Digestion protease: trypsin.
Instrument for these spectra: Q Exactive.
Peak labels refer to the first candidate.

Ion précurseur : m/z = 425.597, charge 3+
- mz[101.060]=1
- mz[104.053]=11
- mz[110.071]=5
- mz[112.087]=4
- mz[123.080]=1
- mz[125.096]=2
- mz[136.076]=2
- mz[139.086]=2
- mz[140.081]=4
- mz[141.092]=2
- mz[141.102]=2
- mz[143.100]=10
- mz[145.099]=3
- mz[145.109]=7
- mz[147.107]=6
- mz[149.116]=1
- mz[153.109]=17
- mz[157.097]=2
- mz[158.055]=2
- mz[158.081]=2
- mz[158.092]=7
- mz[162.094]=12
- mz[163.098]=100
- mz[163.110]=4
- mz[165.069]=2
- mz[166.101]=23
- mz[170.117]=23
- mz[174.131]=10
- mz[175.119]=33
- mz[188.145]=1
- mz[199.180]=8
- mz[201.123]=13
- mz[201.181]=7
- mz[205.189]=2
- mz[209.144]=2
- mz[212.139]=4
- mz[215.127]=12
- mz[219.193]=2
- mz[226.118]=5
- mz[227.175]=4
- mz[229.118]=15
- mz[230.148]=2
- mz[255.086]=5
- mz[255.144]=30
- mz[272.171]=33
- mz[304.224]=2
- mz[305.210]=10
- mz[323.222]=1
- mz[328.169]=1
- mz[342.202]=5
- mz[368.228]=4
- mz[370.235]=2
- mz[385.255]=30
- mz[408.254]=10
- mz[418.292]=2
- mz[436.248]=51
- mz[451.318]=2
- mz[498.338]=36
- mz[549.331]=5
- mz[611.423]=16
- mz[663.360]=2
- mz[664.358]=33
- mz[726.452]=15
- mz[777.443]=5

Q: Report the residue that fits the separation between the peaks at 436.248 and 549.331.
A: Observed 113.083, residue mass 113.084, matched to leucine or isoleucine (L/I).

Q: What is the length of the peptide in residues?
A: Peptide length = 8 residues.

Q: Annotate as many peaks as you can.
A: 104.05 imm. M, 112.09 imm. R-NH3, 158.09 y1-NH3, 175.12 y1, 199.18 int. LI-CO, 201.12 int. ID-CO, 227.18 int. LI, 229.12 int. ID, 255.14 y2-NH3, 272.17 y2, 305.21 tag ion, 342.20 int. IDL, 368.23 y3-NH3, 385.26 y3, 408.25 a1, 436.25 b1, 498.34 y4, 549.33 b2, 611.42 y5, 664.36 b3, 726.45 y6, 777.44 b4

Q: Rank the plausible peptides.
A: [iTRAQ8plex]-MIDLIIPR
ID confidence: very strong

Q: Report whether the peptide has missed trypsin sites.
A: The peptide contains none.